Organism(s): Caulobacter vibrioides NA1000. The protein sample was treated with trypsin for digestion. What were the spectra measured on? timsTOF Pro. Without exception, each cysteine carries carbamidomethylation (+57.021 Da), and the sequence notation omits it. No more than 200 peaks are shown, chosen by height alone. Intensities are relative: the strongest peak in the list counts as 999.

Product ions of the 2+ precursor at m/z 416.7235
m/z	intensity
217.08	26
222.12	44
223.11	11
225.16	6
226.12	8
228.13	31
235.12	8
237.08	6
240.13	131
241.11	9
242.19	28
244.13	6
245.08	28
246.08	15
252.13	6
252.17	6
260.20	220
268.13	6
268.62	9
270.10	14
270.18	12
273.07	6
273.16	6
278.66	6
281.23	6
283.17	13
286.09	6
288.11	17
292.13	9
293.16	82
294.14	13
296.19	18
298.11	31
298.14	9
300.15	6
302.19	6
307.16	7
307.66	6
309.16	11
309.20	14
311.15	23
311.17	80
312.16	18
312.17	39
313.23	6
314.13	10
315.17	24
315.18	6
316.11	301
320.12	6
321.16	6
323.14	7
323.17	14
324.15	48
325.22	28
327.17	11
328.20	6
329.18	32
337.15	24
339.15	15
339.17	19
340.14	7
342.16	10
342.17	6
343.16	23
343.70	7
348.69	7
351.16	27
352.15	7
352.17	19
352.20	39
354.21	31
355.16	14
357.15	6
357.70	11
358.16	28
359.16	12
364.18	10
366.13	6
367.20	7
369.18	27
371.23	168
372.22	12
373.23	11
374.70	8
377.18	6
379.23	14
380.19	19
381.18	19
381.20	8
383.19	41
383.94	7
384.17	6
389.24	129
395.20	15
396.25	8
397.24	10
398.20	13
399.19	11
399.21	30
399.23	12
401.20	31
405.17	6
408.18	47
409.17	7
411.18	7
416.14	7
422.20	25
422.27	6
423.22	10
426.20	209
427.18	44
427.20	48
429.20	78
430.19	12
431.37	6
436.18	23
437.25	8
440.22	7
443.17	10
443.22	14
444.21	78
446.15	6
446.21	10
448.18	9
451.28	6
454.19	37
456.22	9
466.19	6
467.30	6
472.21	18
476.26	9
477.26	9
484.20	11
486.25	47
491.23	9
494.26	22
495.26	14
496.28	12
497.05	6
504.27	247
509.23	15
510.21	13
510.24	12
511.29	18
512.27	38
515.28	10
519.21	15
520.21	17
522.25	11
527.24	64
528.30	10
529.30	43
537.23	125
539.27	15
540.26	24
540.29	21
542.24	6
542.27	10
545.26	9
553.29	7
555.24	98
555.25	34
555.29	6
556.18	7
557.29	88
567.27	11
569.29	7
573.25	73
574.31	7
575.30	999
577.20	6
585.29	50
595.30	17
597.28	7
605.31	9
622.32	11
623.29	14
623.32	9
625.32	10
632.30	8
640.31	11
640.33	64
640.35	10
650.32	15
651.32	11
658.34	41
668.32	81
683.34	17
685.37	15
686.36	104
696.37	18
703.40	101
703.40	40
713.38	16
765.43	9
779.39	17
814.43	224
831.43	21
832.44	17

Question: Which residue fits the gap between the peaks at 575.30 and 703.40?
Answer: The gap comes to 128.10. The residue that fits is lysine (K), residue mass 128.09.

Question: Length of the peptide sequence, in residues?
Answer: Peptide length = 7 residues.

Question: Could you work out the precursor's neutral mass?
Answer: 831.432 Da [(m/z − 1.00728) × 2].

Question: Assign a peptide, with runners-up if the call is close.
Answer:
1) EKADELK - 99%

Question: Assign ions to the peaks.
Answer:
mz,ion
217.08,int DE-CO
240.13,b2-H2O
242.19,y2-H2O
245.08,int DE
260.20,y2
298.11,int ADE-H2O
311.17,b3-H2O
312.16,b3-NH3
312.17,b3-H2O isotope
315.17,int KAD
316.11,int ADE
329.18,b3
352.20,y6^2+
358.16,int DEL
371.23,y3-H2O
372.22,y3-NH3
389.24,y3
426.20,b4-H2O
427.18,b4-NH3
427.20,b4-H2O isotope
429.20,int ADEL
444.21,b4
504.27,y4
545.26,a5
555.24,b5-H2O
557.29,y5-H2O
573.25,b5
575.30,y5
668.32,b6-H2O
703.40,y6
832.44,parent

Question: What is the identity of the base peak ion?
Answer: That peak, m/z 575.30, is y5: the last 5 residues (ADELK), charge 1+.